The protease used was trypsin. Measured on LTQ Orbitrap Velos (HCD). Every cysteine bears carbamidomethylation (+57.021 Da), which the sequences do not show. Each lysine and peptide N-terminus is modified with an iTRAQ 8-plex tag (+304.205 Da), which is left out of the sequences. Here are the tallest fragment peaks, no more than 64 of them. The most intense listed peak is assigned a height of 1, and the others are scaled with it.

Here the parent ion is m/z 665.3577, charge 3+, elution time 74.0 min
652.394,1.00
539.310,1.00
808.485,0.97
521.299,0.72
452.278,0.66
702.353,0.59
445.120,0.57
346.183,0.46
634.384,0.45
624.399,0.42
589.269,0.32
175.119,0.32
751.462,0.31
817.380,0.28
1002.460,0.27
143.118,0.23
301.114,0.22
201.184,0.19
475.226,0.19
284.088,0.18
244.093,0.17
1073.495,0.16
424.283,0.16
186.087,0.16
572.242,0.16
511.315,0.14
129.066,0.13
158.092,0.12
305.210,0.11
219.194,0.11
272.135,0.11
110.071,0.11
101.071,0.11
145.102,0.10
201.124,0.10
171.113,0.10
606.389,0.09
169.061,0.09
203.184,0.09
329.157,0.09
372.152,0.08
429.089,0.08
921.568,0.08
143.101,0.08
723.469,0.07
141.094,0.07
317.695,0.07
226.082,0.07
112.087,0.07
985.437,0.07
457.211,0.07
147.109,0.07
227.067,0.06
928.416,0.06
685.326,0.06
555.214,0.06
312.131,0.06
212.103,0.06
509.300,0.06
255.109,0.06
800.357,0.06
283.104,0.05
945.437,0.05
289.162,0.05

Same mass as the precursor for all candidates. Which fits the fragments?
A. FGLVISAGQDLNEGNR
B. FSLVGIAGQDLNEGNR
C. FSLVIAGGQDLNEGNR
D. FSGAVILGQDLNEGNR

Final answer: B, FSLVGIAGQDLNEGNR.

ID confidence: near certain
Annotated peaks: Q immonium (101.071) | R-NH3 immonium (112.087) | int AG (129.066) | int GI-CO (143.118) | y1-NH3 (158.092) | int GI (171.113) | y1 (175.119) | int GQ (186.087) | int SL (201.124) | int QD (244.093) | y2-NH3 (272.135) | y2 (289.162) | int GQD (301.114) | cleaved tag (305.210) | y3-NH3 (329.157) | y3 (346.183) | int AGQD (372.152) | a1 (424.283) | b1 (452.278) | y4-H2O (457.211) | y4 (475.226) | a2 (511.315) | b2-H2O (521.299) | b2 (539.310) | y5-NH3 (572.242) | y5 (589.269) | a3 (624.399) | b3-H2O (634.384) | b3 (652.394) | y6-NH3 (685.326) | y6 (702.353) | a4 (723.469) | b4 (751.462) | y7-NH3 (800.357) | b5 (808.485) | y7 (817.380) | b6 (921.568) | y8-NH3 (928.416) | y8 (945.437) | y9-NH3 (985.437) | y9 (1002.460) | y10 (1073.495)